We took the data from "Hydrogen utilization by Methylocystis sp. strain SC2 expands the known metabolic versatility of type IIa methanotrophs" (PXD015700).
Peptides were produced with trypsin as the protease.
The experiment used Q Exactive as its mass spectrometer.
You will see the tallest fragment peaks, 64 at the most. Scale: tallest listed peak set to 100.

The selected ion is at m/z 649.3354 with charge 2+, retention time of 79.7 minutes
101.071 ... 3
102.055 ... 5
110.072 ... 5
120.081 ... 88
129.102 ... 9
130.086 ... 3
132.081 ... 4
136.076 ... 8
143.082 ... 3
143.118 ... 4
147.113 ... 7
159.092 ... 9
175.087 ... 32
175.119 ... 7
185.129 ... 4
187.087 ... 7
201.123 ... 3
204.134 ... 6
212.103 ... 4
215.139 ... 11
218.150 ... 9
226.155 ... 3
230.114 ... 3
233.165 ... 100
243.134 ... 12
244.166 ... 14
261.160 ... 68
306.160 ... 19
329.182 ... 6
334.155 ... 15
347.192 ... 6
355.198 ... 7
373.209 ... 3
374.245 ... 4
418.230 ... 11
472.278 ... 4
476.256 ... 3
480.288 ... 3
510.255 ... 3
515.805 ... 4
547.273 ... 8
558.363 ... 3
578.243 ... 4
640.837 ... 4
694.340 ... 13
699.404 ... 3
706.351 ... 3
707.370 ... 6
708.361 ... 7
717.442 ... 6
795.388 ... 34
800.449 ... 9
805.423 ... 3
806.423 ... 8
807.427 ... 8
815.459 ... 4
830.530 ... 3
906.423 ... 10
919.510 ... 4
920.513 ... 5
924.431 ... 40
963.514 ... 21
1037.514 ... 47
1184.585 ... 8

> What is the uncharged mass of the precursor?
It is 1296.656 Da, since (m/z − 1.00728) × 2 gives that value.

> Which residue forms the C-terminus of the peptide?
Lysine, written K.

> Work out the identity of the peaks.
imm E: 102.055
imm F: 120.081
y1-H2O: 129.102
y1-NH3: 130.086
y1: 147.113
y2-NH3: 201.123
int. IE-CO: 215.139
y2: 218.150
a2: 233.165
int. IE: 243.134
b2: 261.160
y3-H2O: 329.182
y3: 347.192
b3: 374.245
y4: 418.230
y9-H2O++: 510.255
y5: 547.273
y6: 694.340
y7: 795.388
y8-H2O: 906.423
y8: 924.431
y9: 1037.514
y10: 1184.585

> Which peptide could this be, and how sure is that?
LFIETFEAEAK (0.99)